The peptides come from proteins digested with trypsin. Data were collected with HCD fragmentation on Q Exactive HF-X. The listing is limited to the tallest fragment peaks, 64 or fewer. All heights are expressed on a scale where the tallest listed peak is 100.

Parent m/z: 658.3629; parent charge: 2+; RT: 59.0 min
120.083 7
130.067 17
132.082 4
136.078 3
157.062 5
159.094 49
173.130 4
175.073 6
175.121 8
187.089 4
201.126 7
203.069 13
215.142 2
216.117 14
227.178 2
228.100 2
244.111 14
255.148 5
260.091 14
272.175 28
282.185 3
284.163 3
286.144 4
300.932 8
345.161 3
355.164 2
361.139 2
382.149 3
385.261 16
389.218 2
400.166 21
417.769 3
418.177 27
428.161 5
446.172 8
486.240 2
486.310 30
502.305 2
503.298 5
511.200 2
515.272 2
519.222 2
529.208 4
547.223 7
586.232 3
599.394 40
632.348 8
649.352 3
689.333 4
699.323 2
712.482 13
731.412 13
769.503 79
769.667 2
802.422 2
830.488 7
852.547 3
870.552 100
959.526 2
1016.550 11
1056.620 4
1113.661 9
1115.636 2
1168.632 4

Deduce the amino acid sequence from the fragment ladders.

The precursor m/z of 658.3629 at charge 2+ translates to a neutral mass of 1314.711 Da.

From a start of water plus a proton (19.018), the y ions read from the C-terminal end:
y1 175.121: +156.103 = R
y2 272.175: +97.054 = P
y3 385.261: +113.086 = L/I
y4 486.310: +101.049 = T
y5 599.394: +113.084 = L/I
y6 712.482: +113.088 = L/I
y7 769.503: +57.021 = G
y8 870.552: +101.049 = T
y10 1113.661: +243.109 = a gap that may be D + K, or G + W (this step gives no order)
From the final y ion to the whole peptide (MH+): 202.06 = a gap that may be D + S (this step gives no order)

b series, N-terminal end first, starting from the mass of a proton (1.007):
b2 203.069: +202.062 = a gap that may be A + M, or C + V, or D + S (this step gives no order)
b3 260.091: +57.022 = G
b4 446.172: +186.081 = W
b5 547.223: +101.051 = T

From these steps alone: <202.062>GWTGLLTLPR. L stands for leucine or isoleucine, which have the same mass.

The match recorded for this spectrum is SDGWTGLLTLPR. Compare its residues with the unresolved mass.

SD accounts for the 202.062 gap (calc. 202.059).
The whole peptide comes to 1314.693 Da, against 1314.711 measured.

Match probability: 99%
What each peak is:
| m/z | ion |
|---|---|
| 175.121 | y1+ |
| 272.175 | y2+ |
| 385.261 | y3+ |
| 486.310 | y4+ |
| 599.394 | y5+ |
| 712.482 | y6+ |
| 769.503 | y7+ |
| 870.552 | y8+ |
| 1113.661 | y10+ |
| 203.069 | b2+ |
| 260.091 | b3+ |
| 446.172 | b4+ |
| 547.223 | b5+ |
| 255.148 | y2-NH3+ |
| 852.547 | y8-H2O+ |
| 428.161 | b4-H2O+ |
| 529.208 | b5-H2O+ |
| 586.232 | b6-H2O+ |
| 699.323 | b7-H2O+ |
| 175.073 | a2+ |
| 418.177 | a4+ |
| 649.352 | p-H2O++ |
| 215.142 | internal-LT |
| 216.117 | internal-GW-CO |
| 227.178 | internal-LL |
| 244.111 | internal-GW |
| 345.161 | internal-GWT |
| 159.094 | Imm-W |